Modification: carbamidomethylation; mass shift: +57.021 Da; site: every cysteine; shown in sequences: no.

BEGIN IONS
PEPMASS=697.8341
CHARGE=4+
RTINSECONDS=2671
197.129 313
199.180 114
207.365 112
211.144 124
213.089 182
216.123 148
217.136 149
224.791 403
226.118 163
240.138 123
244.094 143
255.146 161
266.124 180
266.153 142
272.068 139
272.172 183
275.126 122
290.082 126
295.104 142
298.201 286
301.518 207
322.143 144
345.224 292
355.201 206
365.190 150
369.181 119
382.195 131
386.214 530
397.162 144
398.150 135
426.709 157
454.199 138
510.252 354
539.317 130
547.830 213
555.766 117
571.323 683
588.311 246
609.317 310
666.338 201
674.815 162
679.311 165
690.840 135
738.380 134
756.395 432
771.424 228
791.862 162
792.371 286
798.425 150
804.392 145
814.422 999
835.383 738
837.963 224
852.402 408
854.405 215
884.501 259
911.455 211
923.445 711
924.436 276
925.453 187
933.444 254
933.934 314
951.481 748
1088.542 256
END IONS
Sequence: IMHQVGADAPVSAYMEHHGWPEAVR [0.99]
Monoisotopic mass: 2787.3010 Da
Precursor mass error: +2.3 ppm
Explained intensity: 54%
Peak assignments: 345.224 y3 | 571.323 y5 | 814.422 y7 | 951.481 y8 | 1088.542 y9 | 674.815 y11++ | 791.862 y13++ | 835.383 y14++ | 933.444 y16++ | 382.195 b3 | 510.252 b4 | 609.317 b5 | 666.338 b6 | 852.402 b8 | 426.709 b8++ | 923.445 b9 | 924.436 y16-H2O++ | 217.136 a2 | 197.129 int PV | 244.094 int GAD | 266.124 int HQ | 275.126 int HH | 322.143 int SAY | 355.201 int APVS | 398.150 int MEH | 792.371 y13++ 13C

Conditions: organism=Streptomyces peucetius subsp. caesius. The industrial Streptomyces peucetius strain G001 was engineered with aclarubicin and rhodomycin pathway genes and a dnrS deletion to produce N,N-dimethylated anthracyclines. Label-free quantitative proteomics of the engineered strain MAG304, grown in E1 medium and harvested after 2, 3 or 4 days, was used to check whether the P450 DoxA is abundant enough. Digest: trypsin. Acquisition details: instrument Q Exactive HF, fragmentation HCD.